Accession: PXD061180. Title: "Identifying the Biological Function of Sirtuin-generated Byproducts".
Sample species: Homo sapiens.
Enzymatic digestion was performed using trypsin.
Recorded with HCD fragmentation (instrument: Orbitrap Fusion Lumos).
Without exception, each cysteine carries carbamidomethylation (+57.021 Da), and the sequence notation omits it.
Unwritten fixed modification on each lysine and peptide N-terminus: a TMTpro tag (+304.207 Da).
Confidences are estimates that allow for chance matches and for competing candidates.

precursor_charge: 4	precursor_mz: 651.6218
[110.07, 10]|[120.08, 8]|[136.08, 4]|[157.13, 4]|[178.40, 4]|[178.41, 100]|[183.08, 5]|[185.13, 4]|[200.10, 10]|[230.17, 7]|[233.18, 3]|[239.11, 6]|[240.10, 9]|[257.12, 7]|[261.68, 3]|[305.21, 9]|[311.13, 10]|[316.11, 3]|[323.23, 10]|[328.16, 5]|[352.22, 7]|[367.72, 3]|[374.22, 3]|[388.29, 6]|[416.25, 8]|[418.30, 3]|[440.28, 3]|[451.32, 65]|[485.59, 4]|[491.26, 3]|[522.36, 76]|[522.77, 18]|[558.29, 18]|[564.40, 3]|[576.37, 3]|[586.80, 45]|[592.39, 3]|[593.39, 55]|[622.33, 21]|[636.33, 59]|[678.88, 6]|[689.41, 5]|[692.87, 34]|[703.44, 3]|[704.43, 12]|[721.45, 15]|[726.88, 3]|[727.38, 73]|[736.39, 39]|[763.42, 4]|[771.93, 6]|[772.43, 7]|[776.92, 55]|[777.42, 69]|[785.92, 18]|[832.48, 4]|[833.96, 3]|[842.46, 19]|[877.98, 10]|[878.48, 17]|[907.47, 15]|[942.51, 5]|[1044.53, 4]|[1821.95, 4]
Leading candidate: GTLSDEHAGVISVLAQQAAK
Confidence: 0.99
Modified residues: only the fixed ones | Backbone bonds with an ion: 15 of 19 | Source protein: Ragulator complex protein LAMTOR5 (LAMTOR5, O43504) | Protein positions: 35-54 | Observed mass: 2602.458 Da
Peak identities:
522.36 y2+
727.38 b12-H2O++
777.42 b13-H2O++ M+1
451.32 y1+
636.33 b10++
776.92 b13-H2O++
593.39 y3+
586.80 b9++
736.39 b12++
692.87 b11++
842.46 b14++
785.92 b13++
522.77 b7++
558.29 b8++
878.48 b15++ M+1
721.45 y4+
907.47 b6+
704.43 y4-NH3+
110.07 imm. H
200.10 int AQ
877.98 b15++
305.21 intact tag
257.12 int QQ
328.16 int AQQ
185.13 int LA
832.48 y5-NH3+
1044.53 b7+
157.13 int LA-CO
576.37 b3+
261.68 y2++
703.44 y4-H2O+